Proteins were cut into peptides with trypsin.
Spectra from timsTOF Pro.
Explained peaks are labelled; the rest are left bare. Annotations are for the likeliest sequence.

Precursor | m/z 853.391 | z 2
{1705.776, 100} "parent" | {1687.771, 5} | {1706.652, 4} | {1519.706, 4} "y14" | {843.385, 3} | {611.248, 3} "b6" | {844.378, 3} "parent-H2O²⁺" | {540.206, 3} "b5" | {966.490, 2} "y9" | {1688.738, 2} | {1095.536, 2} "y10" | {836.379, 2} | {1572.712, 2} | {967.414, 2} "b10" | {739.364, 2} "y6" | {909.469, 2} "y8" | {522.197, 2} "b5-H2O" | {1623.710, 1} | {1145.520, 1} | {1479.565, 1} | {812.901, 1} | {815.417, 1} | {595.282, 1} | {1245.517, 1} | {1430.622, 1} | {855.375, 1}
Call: GEHSEAEGGIYDISNK (90%)
Modifications: none | Molecular formula: C71H108N20O29 | Share of listed intensity explained: 81%